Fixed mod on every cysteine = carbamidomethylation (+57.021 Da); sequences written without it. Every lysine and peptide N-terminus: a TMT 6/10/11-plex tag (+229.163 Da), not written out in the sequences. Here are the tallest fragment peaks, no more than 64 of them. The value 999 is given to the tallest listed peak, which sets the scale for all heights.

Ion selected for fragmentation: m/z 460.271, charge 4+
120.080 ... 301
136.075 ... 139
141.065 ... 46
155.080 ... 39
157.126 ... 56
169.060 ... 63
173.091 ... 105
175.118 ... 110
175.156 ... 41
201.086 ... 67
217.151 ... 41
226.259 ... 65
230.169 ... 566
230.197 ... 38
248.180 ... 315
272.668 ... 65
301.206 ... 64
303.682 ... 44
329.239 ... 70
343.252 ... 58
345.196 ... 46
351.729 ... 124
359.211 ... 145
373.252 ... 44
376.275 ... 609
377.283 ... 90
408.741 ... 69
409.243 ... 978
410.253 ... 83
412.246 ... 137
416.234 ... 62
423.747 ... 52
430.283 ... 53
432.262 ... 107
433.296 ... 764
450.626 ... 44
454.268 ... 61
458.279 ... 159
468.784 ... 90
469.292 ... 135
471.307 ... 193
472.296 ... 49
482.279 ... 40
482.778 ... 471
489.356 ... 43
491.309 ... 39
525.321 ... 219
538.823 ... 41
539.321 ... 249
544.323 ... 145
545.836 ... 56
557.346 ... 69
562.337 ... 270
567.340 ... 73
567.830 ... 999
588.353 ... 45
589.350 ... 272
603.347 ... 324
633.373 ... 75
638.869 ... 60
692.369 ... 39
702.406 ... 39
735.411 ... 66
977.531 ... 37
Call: KDDFLGAAEGK [99%]
Mods: only the fixed ones
Formula: C74[13C]12H139N16[15N]3O24
Bonds covered: 9 of 10
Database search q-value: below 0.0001
Protein's organism: Homo sapiens
Stretches of unproven order: K1-D2
Peaks accounted for: 120.080 (immonium F), 173.091 (internal AE-CO), 201.086 (internal AE), 217.151 (y2++), 230.169 (cleaved tag), 272.668 (y3-H2O++), 351.729 (b2++), 376.275 (y1), 409.243 (b3++), 433.296 (y2), 482.778 (b4++), 539.321 (b5++), 544.323 (y3-H2O), 562.337 (y3), 567.830 (b6++), 603.347 (b7++), 633.373 (y4), 638.869 (b8++)

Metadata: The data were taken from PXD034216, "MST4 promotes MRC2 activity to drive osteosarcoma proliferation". The sample was obtained from Homo sapiens. Recorded for this sample: strain: SaOS-2; material: osteosarcoma cells; tmt mix: MST4 overexpression and empty vector control, three replicates each. Protein cleavage by trypsin. Acquisition: HCD on Orbitrap Fusion.